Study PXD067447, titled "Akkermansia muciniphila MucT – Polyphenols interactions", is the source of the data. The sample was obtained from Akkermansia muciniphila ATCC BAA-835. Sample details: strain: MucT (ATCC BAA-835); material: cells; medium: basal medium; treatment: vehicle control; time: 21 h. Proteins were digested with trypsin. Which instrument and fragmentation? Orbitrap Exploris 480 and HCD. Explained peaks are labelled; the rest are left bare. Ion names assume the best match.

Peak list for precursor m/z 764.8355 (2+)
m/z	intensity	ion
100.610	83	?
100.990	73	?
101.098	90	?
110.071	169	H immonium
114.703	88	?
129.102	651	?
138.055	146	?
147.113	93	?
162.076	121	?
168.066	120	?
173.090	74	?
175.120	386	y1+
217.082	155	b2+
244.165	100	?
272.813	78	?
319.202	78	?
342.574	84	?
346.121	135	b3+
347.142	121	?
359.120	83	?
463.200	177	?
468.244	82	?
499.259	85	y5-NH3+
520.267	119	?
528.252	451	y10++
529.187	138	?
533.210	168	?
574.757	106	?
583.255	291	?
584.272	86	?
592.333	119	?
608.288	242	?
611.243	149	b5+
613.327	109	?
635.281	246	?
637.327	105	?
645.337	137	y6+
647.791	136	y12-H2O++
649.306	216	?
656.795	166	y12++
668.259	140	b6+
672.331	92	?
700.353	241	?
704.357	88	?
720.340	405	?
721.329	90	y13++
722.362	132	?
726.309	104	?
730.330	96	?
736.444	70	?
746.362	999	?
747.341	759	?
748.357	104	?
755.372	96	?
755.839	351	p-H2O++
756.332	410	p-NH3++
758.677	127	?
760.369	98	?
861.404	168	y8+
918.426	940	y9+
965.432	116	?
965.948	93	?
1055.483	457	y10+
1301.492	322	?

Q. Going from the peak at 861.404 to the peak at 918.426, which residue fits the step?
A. The interval measures 57.022 and matches glycine (G), residue mass 57.021.

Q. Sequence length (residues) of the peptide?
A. Residues: 14.

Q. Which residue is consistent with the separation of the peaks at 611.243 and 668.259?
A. Spacing 57.016 -> glycine (G), residue mass 57.021.

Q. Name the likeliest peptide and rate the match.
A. SEEQHGSEENGGIR 99%

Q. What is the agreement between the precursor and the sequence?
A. Theoretical m/z 764.8348; mass error +1.0 ppm.

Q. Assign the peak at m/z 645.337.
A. The ion at m/z 645.337 is y6+, corresponding to the last 6 residues (ENGGIR), charge 1+.